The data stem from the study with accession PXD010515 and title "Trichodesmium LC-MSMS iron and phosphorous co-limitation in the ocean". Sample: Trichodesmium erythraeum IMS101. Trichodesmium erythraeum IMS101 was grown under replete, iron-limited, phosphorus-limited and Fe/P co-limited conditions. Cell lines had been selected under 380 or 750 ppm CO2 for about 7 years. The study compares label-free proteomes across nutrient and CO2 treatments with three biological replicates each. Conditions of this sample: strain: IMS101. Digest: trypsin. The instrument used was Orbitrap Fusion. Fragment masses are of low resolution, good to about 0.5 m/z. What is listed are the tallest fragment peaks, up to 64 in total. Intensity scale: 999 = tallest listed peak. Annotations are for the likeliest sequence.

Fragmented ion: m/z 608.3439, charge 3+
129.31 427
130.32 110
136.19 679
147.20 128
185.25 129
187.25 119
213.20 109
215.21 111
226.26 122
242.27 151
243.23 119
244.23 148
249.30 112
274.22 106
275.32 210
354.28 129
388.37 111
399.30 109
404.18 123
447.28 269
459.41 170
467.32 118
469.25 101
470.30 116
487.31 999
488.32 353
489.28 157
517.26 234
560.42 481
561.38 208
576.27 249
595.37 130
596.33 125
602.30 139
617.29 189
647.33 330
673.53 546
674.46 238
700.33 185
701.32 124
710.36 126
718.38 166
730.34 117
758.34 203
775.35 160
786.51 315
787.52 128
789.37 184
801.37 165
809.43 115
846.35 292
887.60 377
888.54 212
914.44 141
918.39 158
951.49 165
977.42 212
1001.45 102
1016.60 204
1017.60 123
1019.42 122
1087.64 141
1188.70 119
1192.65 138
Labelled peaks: y(1) +K at 147.20, y(2) +K at 275.32, y(3) +L at 388.37, y(4) +A at 459.41, y(5) +T at 560.42, y(6) +L at 673.53, y(7) +L at 786.51, y(8) +T at 887.60, y(9) +E at 1016.60, y(10) +A at 1087.64, y(11) +T at 1188.70, b(5)-H2O at 617.29, b(7)-H2O at 789.37, b(6)-H2O or b(13)++ at 718.38, immonium Y at 136.19, y(5) isotope at 561.38, y(6) isotope at 674.46, y(7) isotope at 787.52, y(8) isotope at 888.54, y(9) isotope at 1017.60
Putative peptide: QTYLETAETLLTALKK
Reliability: 99%
PTMs: none
Backbone bonds with an ion: 11 of 15
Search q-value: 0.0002
Protein: NAD-dependent epimerase/dehydratase (Tery_4900, Q10VA0)
Residues: 81-96
Organism: Trichodesmium erythraeum
Precursor neutral mass: 1822.010 Da
Stretches of unproven order: Q1-E5